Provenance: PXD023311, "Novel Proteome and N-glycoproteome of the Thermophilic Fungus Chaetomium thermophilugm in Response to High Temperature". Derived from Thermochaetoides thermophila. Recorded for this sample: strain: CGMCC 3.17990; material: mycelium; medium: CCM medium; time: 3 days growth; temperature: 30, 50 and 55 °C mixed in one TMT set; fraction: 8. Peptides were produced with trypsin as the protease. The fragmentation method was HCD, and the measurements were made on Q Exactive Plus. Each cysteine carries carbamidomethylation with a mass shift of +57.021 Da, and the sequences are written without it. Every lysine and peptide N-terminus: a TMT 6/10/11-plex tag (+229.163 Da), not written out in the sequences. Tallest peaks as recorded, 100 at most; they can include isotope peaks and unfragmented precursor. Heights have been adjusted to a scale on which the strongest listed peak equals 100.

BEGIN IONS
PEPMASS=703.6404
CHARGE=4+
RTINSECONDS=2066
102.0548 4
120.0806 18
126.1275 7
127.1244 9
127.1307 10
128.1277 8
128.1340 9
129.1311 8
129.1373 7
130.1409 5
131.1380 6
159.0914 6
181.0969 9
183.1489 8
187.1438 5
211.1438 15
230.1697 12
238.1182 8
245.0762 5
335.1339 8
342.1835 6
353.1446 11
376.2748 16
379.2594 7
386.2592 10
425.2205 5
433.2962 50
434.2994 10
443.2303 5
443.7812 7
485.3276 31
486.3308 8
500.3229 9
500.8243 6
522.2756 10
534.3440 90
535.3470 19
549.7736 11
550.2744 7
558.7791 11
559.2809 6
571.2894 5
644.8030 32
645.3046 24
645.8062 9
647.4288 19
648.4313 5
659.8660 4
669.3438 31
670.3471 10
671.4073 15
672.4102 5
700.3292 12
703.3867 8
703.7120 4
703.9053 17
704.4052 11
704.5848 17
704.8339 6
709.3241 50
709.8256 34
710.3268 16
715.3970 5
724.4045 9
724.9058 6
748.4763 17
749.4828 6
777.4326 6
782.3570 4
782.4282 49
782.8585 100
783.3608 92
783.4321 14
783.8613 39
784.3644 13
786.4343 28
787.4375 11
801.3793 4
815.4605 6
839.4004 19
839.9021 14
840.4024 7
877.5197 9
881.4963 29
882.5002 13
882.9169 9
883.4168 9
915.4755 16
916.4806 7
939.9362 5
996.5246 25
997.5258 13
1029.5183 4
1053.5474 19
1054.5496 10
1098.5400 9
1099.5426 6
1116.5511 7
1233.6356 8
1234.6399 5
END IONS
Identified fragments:
m/z 376.2748: y1
m/z 433.2962: y2
m/z 534.3440: y3
m/z 647.4288: y4
m/z 748.4763: y5
m/z 877.5197: y6
m/z 724.4045: y11^2
m/z 522.2756: b2
m/z 669.3438: b3
m/z 782.4282: b4
m/z 881.4963: b5
m/z 996.5246: b6
m/z 1053.5474: b7
m/z 715.3970: y11-H2O^2
m/z 1233.6356: b9-H2O
m/z 342.1835: internal PLM
m/z 443.2303: internal PLMT
m/z 571.2894: internal PLMTQ
m/z 700.3292: internal PLMTQE
m/z 102.0548: immonium E
m/z 120.0806: immonium F
m/z 230.1697: intact tag
m/z 126.1275: tag reporter
m/z 127.1244: tag reporter
m/z 127.1307: tag reporter
m/z 128.1277: tag reporter
m/z 128.1340: tag reporter
m/z 129.1311: tag reporter
m/z 129.1373: tag reporter
m/z 130.1409: tag reporter
m/z 131.1380: tag reporter
m/z 434.2994: y2 13C
m/z 535.3470: y3 13C
m/z 648.4313: y4 13C
m/z 670.3471: b3 13C
m/z 724.9058: y11^2 13C
m/z 749.4828: y5 13C
m/z 783.4321: b4 13C
m/z 882.5002: b5 13C
m/z 997.5258: b6 13C
m/z 1054.5496: b7 13C
m/z 1234.6399: b9-H2O 13C
Best match: YEFLVDGPTIPLMTQETITGK [fairly confident]
Mods: only the fixed ones | Calculated mass: 2810.5182 Da | Intensity explained: 42% | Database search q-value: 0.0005 | Protein's organism: Chaetomium thermophilum | Precursor neutral mass: 2810.532 Da | Residues the ladder does not order: Y1-E2, P8-I10, P11-Q15